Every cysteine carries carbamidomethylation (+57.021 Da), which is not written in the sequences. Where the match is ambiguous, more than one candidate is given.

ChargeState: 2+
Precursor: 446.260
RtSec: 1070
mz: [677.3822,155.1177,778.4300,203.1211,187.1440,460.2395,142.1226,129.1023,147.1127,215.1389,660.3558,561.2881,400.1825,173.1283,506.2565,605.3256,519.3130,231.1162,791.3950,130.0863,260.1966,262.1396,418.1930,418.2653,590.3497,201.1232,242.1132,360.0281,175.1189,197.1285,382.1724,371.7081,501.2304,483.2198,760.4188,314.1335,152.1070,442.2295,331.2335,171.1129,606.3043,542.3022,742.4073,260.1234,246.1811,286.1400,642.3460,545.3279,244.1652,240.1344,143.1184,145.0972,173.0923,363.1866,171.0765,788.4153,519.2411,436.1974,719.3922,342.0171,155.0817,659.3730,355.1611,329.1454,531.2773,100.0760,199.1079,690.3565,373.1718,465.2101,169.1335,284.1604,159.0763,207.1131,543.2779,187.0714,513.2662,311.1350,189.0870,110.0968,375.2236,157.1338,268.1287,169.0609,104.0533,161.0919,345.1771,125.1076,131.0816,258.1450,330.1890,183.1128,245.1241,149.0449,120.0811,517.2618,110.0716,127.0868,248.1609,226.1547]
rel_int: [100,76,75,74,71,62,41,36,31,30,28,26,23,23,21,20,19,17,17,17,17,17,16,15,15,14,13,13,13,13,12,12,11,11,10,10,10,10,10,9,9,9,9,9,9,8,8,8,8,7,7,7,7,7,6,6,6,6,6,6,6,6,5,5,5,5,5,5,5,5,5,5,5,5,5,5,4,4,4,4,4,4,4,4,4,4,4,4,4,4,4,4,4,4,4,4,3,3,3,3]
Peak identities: {"129.1023": "y1-H2O", "130.0863": "y1-NH3", "147.1127": "y1", "187.1440": "a2", "197.1285": "b2-H2O", "201.1232": "y4-NH3²⁺", "215.1389": "b2", "242.1132": "TSA-H2O internal", "260.1234": "TSA internal", "260.1966": "y2", "284.1604": "b3-H2O", "330.1890": "y7-H2O²⁺", "331.2335": "y3", "418.2653": "y4", "519.3130": "y5", "543.2779": "b6-H2O", "561.2881": "b6", "590.3497": "y6", "659.3730": "y7-H2O", "660.3558": "y7-NH3", "677.3822": "y7", "760.4188": "y8-H2O", "778.4300": "y8"}
Plausible peptides:
  ITSATSAIK (confidence 99%)
Cleavages seen: 8 of 8 | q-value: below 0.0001 | Observed mass: 890.505 Da | Order not fixed by the main ion series: none

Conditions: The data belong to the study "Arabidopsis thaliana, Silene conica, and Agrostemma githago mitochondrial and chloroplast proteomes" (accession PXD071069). Recorded for this sample: organism: Arabidopsis thaliana; strain: Col-0; material: purified chloroplasts from rosette leaves; time: about 9 weeks after sowing; medium: potting mix, short day (10 h light); extract: PreOmics iST lysis, S-trap tryptic digest. The digest was prepared with trypsin. Mass spectrometer: Q Exactive HF. Fragmentation method: HCD.